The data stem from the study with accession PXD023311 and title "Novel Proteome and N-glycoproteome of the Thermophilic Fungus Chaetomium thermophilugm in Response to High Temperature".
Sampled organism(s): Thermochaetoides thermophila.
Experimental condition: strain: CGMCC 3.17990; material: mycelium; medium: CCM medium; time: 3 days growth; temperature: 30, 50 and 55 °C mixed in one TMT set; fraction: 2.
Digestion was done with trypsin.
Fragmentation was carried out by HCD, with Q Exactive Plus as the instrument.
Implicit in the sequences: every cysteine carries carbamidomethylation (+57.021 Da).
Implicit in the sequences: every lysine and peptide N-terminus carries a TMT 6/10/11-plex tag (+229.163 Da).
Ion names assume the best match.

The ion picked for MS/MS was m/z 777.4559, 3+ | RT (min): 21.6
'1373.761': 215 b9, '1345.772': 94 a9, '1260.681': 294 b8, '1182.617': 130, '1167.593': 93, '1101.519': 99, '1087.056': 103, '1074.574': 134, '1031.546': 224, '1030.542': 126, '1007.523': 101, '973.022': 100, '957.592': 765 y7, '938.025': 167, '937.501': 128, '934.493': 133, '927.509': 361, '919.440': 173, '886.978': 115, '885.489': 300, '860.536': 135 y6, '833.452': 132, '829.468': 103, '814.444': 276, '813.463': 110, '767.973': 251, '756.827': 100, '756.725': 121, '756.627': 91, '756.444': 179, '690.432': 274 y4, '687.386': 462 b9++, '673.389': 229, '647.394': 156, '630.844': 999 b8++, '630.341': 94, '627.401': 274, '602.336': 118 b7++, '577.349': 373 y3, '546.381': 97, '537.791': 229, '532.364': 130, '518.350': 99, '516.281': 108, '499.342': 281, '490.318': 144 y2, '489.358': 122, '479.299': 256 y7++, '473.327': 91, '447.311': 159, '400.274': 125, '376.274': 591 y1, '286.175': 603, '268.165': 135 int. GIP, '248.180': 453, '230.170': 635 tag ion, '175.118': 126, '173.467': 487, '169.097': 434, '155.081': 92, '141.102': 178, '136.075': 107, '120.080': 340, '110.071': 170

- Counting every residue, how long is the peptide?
  Residue count: 16.

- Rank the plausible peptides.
  1. KEEGTEAGIPGIISNK: 99%

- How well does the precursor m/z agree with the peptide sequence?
  The calculated value is m/z 777.4560, and the resulting error is -0.1 ppm.

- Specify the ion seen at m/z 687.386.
  What appears at m/z 687.386 is b9++, namely the first 9 residues (KEEGTEAGI), charge 2+.